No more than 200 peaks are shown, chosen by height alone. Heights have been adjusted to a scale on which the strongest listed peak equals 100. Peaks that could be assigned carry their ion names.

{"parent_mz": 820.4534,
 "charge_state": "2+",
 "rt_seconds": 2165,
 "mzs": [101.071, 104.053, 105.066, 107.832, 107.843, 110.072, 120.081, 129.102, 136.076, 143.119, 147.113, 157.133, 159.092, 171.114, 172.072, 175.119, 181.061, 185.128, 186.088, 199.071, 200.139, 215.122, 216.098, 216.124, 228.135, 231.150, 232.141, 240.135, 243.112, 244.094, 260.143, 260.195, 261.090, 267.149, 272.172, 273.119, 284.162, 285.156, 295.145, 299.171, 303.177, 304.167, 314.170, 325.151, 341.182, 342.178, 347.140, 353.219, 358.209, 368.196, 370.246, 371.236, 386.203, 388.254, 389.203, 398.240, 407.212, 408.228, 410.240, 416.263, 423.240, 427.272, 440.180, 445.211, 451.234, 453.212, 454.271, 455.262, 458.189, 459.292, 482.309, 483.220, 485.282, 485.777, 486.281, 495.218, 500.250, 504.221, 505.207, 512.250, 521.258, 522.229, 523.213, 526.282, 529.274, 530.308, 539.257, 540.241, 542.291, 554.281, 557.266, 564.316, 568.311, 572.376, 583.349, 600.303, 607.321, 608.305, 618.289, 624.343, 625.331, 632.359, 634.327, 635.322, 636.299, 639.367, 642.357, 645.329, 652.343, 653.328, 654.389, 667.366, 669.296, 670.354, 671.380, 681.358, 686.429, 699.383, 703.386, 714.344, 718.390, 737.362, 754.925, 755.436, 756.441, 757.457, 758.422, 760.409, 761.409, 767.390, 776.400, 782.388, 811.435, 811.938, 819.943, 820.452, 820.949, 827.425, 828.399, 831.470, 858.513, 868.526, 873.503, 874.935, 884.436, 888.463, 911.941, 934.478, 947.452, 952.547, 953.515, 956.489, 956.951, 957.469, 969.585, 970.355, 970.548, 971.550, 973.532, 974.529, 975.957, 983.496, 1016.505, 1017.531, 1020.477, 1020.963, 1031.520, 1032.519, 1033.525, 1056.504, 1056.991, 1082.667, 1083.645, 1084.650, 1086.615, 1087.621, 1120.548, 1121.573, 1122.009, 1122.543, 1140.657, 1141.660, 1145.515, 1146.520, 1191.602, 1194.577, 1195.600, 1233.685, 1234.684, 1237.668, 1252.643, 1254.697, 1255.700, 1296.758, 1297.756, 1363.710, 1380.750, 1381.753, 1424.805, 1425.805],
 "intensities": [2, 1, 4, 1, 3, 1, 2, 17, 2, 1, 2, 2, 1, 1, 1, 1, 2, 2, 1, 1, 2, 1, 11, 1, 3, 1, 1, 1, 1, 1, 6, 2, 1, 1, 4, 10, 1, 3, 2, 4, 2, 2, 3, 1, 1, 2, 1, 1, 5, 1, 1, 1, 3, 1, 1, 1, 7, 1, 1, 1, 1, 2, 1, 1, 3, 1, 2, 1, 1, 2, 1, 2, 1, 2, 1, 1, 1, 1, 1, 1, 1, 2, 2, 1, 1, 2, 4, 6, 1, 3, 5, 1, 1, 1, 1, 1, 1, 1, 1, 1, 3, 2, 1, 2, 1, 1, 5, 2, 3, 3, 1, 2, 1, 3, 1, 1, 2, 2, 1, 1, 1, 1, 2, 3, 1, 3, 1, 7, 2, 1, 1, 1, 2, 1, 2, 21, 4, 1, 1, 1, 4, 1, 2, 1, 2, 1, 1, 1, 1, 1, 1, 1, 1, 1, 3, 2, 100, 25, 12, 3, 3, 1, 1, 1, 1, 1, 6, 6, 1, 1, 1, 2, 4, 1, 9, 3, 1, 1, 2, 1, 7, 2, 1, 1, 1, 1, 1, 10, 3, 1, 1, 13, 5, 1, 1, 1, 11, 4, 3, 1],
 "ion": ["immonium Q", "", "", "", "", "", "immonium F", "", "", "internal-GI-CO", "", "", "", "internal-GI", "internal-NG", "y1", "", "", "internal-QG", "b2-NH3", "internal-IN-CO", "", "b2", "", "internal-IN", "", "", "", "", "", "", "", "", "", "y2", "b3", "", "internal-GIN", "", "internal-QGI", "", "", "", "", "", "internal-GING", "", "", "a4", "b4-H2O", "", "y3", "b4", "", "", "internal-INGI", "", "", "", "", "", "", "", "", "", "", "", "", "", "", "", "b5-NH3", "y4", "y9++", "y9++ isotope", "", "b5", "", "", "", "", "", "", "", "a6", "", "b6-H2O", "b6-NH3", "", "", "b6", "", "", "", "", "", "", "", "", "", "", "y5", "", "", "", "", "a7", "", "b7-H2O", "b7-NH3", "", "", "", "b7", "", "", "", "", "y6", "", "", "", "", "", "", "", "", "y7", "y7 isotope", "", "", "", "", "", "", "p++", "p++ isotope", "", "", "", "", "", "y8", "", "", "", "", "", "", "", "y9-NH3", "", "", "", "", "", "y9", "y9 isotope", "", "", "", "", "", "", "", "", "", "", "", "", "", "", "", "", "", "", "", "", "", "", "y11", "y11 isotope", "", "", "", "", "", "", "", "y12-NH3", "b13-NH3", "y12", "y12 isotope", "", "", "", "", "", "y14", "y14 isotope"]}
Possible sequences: {"SQGINGIPIGAFNVPR": 0.99}
Modified residues: none; Calculated mass: 1638.8842 Da; Mass error: +4.9 ppm; Intensity explained: 51%; Bond coverage: 14 of 15; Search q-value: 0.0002; Source protein: Gliding motility protein SprA N-terminal domain-containing protein (Celly_1877, F0RCK3); Species: Cellulophaga lytica; Order not fixed by the main ion series: S1-Q2
Looks chimeric with: ALEMYPSVNAMIDGK (2+), giving 147.113: y1, 185.128: b2, 314.170: b3, 445.211: b4, 634.327: y6, 1031.520: y10, 1194.577: y11

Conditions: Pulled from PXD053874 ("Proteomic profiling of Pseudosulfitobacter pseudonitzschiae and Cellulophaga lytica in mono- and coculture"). Organisms in this study: Cellulophaga lytica and Pseudosulfitobacter pseudonitzschiae. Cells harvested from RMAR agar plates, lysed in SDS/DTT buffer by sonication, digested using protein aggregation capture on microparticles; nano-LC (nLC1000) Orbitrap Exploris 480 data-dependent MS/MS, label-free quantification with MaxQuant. Experimental condition: material: cells from agar colonies; medium: RMAR agar (1.2% agar). enzyme=trypsin. Peptides were fragmented with HCD and the spectra were recorded on Orbitrap Exploris 480.